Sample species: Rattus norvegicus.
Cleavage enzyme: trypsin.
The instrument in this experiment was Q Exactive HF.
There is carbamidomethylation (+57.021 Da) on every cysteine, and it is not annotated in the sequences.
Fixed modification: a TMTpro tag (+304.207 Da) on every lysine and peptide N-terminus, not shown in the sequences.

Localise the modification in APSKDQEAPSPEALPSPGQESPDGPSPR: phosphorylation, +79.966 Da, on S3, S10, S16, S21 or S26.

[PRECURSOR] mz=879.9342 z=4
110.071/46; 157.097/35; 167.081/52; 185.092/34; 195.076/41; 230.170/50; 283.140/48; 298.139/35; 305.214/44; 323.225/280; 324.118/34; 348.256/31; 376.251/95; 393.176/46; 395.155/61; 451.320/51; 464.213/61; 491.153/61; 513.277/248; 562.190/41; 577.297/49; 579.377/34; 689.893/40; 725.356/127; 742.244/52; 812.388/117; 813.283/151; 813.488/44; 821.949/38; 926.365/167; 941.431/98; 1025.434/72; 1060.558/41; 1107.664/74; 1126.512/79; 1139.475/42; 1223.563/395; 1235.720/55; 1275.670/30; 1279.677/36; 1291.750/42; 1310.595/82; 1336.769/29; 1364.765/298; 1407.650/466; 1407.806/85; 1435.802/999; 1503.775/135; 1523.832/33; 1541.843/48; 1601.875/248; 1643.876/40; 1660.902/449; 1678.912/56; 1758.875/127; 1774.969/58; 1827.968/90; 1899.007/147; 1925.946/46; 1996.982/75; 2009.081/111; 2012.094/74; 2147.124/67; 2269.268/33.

Modification at S10 explains y13 at 1310.595, y14 at 1407.650 and b13 at 1996.982; modification at S16 does not. Modification at S10 explains b5 at 1107.664, b7 at 1364.765 and b8 at 1435.802; modification at S3 does not. When tested against y8 at 812.388, y12 at 1223.563 and y14 at 1407.650, the placement at S10 holds and the placement at S21 does not. Answer: S10 (APSKDQEAPS(ph)PEALPSPGQESPDGPSPR).

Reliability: near certain
Annotated peaks: 157.097 internal PS-CO | 167.081 internal PS-H2O | 185.092 internal PS | 283.140 internal PGQ | 298.139 internal EAP | 305.214 cleaved tag | 348.256 a1 | 376.251 b1 | 491.153 internal PS(ph)PE | 513.277 y5 | 562.190 internal PS(ph)PEA | 725.356 y7 | 812.388 y8 | 941.431 y9 | 1107.664 b5 | 1126.512 y11 | 1223.563 y12 | 1235.720 b6 | 1310.595 y13 | 1336.769 a7 | 1364.765 b7 | 1407.650 y14 | 1407.806 a8 | 1435.802 b8 | 1601.875 b10-H3PO4 | 1827.968 b12-H3PO4 | 1899.007 b13-H3PO4 | 1925.946 b12 | 1996.982 b13 | 2012.094 b14-H3PO4